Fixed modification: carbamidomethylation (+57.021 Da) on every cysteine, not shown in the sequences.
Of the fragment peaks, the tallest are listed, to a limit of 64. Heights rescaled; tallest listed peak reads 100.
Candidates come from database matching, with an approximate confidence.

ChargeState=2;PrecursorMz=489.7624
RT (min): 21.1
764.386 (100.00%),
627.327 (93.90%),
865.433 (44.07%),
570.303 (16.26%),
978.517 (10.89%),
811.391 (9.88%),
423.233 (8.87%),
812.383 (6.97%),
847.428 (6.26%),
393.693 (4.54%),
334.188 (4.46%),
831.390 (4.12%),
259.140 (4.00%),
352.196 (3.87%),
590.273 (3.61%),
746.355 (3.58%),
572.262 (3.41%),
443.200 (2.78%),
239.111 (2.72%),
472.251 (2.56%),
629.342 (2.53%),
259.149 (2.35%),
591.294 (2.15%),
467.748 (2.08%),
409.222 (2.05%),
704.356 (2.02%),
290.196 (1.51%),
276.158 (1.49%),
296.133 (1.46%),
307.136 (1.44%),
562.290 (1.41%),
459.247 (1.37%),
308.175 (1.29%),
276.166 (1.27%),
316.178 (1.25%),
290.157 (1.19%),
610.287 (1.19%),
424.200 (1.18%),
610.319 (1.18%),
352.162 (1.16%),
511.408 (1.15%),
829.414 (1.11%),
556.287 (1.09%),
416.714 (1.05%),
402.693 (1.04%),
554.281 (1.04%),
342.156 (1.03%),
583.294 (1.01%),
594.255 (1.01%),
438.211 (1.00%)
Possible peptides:
  ITHGFFTR [0.99]
Theoretical neutral mass: 977.5083 Da; Precursor error: +2.0 ppm; Matched intensity: 82%; Bonds covered: 6 of 7; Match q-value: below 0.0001; Taxon: Brucella abortus; Order taken from the database: T7-R8
Fragment matches: 239.111 -> int. TH, 259.140 -> y2-NH3, 276.166 -> y2, 296.133 -> int. THG, 334.188 -> b3-H2O, 342.156 -> int. HGF, 352.196 -> b3, 393.693 -> b7-H2O 2+, 409.222 -> b4, 423.233 -> y3, 443.200 -> int. THGF, 556.287 -> b5, 570.303 -> y4, 610.287 -> y5-NH3, 627.327 -> y5, 764.386 -> y6, 847.428 -> y7-H2O, 865.433 -> y7, 978.517 -> parent

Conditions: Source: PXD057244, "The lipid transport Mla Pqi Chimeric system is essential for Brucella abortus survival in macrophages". Sample from Brucella abortus. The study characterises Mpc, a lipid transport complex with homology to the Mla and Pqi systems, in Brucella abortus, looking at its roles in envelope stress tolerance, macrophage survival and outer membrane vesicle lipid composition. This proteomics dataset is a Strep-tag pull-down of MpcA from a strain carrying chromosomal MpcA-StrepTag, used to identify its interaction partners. Conditions of this sample: material: cell lysate; extract: Strep-tag affinity pull-down of MpcA (MagStrep XT beads). The protease here was trypsin. The spectra were recorded on timsTOF Pro.